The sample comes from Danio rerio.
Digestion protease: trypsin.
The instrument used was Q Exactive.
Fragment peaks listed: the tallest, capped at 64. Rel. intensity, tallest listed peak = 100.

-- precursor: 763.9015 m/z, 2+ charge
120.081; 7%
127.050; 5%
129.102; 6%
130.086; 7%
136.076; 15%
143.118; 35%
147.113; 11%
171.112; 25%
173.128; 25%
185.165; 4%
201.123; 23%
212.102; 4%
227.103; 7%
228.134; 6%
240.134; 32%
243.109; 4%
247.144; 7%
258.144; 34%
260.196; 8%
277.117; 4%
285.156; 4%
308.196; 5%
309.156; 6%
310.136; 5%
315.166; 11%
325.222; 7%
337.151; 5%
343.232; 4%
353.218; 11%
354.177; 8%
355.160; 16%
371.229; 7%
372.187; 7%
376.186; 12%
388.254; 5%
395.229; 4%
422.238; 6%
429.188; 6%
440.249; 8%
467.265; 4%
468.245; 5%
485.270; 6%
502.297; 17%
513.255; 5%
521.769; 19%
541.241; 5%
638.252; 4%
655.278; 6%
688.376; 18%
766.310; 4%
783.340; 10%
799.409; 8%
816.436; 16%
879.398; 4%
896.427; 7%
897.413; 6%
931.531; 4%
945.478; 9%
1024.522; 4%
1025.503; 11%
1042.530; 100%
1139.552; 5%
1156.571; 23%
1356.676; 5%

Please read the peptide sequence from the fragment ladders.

Precursor m/z 763.9015, charge 2+, neutral mass 1525.788 Da.

y series (read from the C-terminus; start 19.018, water plus a proton):
y1 147.113: +128.095 = K
y2 260.196: +113.083 = L/I
y3 388.254: +128.058 = Q
y4 502.297: +114.043 = N
y5 688.376: +186.079 = W
y6 816.436: +128.060 = Q
y7 945.478: +129.042 = E
y8 1042.530: +97.052 = P
y9 1156.571: +114.041 = N
y11 1356.676: +200.105 = a gap, perhaps L/I + S, or T + V
Gap from the last y ion to MH+: 170.12 = a gap, perhaps A + V, or G + L/I

The b ladder begins at 1.007 (a proton) and is read from the N-terminus:
b2 171.112: +170.105 = a gap, perhaps A + V, or G + L/I
b3 258.144: +87.032 = S
b4 371.229: +113.085 = L/I
b5 485.270: +114.041 = N
b 1025.503: +540.233 = a gap (residues unknown)
b 1139.552: +114.049 = N
Remaining mass between the last b ion and MH+ - H2O: 369.23 = a gap (residues unknown)

Result: {170.105}SLNPEQWNQLK, incomplete where a mass is shown. L = Leu or Ile.

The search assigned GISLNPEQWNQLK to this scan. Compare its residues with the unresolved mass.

170.105 Da is GI, whose residues add up to 170.106.
The whole peptide comes to 1525.789 Da, against 1525.788 measured.

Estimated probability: 0.99
What each peak is: 147.113 is y(1)+, 260.196 is y(2)+, 388.254 is y(3)+, 502.297 is y(4)+, 688.376 is y(5)+, 816.436 is y(6)+, 945.478 is y(7)+, 1042.530 is y(8)+, 521.769 is y(8)++, 1156.571 is y(9)+, 1356.676 is y(11)+, 171.112 is b(2)+, 258.144 is b(3)+, 371.229 is b(4)+, 485.270 is b(5)+, 1025.503 is b(9)+, 1139.552 is b(10)+, 129.102 is y(1)-H2O+, 130.086 is y(1)-NH3+, 799.409 is y(6)-NH3+, 1024.522 is y(8)-H2O+, 513.255 is y(8)-NH3++, 240.134 is b(3)-H2O+, 353.218 is b(4)-H2O+, 467.265 is b(5)-H2O+, 468.245 is b(5)-NH3+, 143.118 is a(2)+, 343.232 is a(4)+, 173.128 is internal-IS-CO, 201.123 is internal-IS, 212.102 is internal-NP, 227.103 is internal-PE, 228.134 is internal-LN, 243.109 is internal-NQ, 315.166 is internal-SLN, 337.151 is internal-PEQ-H2O, 355.160 is internal-PEQ, 429.188 is internal-QWN, 541.241 is internal-PEQW, 655.278 is internal-PEQWN, 783.340 is internal-PEQWNQ